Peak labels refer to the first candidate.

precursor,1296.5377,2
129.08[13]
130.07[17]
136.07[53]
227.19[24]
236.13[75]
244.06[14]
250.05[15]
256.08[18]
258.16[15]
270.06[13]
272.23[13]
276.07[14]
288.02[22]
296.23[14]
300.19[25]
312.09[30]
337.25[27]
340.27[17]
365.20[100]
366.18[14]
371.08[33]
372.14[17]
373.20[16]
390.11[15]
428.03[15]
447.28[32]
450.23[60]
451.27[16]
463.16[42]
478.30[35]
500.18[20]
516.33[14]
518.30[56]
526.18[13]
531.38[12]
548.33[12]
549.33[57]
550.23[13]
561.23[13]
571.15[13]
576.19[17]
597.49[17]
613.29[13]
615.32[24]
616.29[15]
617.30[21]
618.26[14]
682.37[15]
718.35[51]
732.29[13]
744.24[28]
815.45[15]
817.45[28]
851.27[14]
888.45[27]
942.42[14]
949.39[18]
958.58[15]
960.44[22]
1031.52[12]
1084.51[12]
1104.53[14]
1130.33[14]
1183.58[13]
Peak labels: [(276.07, "y2 +EK"), (390.11, "y3 +N"), (447.28, "y4 +G"), (518.30, "y5 +A"), (617.30, "y6 +V"), (718.35, "y7 +T"), (817.45, "y8 +V"), (888.45, "y9 +A"), (1104.53, "y11 +SE"), (561.23, "b4"), (129.08, "y1-H2O"), (130.07, "y1-NH3"), (258.16, "y2-H2O"), (463.16, "b4-H3PO4"), (576.19, "b5-H3PO4"), (744.24, "b7-H3PO4")]
Candidate: S(+79.97)S(+79.97)PEIAPSDVTDESEAVTVAGNEK
Match confidence: 80%
Competing matches: SS(+79.97)PEIAPSDVT(+79.97)DESEAVTVAGNEK - 5%; SS(+79.97)PEIAPS(+79.97)DVTDESEAVTVAGNEK - 5%
Organism: Mus musculus

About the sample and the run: In terms of species, the sample is from Mus musculus. Instrument for these spectra: Orbitrap Fusion Lumos. Fragment tolerance: 0.5 m/z.